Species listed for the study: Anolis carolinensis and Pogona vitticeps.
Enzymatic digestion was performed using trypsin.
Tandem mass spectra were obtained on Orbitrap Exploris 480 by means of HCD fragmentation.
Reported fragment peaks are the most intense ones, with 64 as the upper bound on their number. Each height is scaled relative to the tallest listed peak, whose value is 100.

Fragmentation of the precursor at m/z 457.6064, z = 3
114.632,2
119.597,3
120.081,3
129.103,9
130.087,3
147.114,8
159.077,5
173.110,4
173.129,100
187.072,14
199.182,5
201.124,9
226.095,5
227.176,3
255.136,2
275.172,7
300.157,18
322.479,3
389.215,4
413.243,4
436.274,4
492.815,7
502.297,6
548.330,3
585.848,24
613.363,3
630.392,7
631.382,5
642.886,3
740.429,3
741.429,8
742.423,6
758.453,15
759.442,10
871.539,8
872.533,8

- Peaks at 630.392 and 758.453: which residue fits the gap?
  Observed difference: 128.061. Matching residue: glutamine (Q). Residue mass: 128.059.

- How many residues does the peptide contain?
  Residue count: 13.

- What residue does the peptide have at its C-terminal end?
  Lysine (K)

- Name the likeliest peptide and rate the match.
    SLGELIQKLNGAK 99%

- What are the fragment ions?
  173.129 a2+; 585.848 y11++; 300.157 int(LGE); 758.453 y7+; 187.072 int(GE); 201.124 b2+; 129.103 y1-H2O+; 741.429 y7-NH3+; 871.539 y8+; 147.114 y1+; 275.172 y3+; 630.392 y6+; 492.815 y9++; 502.297 y5+; 159.077 int(GE-CO); 199.182 int(LI-CO); 436.274 y8++; 389.215 y4+; 413.243 int(LGEL); 548.330 y10-H2O++; 130.087 y1-NH3+; 613.363 b6+; 227.176 int(LI)

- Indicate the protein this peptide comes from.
  Triosephosphate isomerase (TPI1, A0A6J0UKQ9, Pogona vitticeps), residues 20 to 32.

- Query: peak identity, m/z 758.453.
  That peak, m/z 758.453, is y7+: the last 7 residues (QKLNGAK), charge 1+.

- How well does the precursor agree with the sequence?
  The calculated m/z is 457.6049, so the error is +3.2 ppm.

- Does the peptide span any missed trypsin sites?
  Missed after K8; count 1.